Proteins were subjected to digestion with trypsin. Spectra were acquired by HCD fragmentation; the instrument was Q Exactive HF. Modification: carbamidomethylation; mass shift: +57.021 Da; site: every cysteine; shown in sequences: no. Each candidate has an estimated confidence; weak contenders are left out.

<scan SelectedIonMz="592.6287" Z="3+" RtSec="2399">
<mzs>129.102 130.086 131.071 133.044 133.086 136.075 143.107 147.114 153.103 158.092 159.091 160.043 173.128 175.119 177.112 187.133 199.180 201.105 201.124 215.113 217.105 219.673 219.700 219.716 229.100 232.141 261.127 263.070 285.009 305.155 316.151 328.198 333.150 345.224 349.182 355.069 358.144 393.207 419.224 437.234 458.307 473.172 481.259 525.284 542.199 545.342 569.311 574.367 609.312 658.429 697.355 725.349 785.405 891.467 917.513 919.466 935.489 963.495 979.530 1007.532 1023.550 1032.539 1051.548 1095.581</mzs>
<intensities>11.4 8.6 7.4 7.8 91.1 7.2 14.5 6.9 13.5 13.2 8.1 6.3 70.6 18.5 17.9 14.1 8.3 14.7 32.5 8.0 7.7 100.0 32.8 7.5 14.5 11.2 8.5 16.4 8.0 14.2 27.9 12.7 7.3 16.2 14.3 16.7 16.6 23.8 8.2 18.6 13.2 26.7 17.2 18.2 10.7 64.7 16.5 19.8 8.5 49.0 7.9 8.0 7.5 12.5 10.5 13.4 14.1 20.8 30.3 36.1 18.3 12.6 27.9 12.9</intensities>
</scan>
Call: SLDAPMEDCVISILGR
Est. probability: 0.99
Modifications: only the fixed ones; Elemental formula: C74H126N20O26S2; Matched intensity: 33%; Backbone bonds with an ion: 10 of 15; Specificity: one end was not made by the enzyme
Annotation:
mz,ion
173.13,a2+
545.34,y5+
658.43,y6+
201.12,b2+
316.15,b3+
473.17,int. PMED
175.12,y1+
358.14,int. PME
345.22,y3+
158.09,y1-NH3+
458.31,y4+
328.20,y3-NH3+
1032.54,y9+
232.14,y2+
917.51,y8+
215.11,y2-NH3+
133.04,immonium C(cam)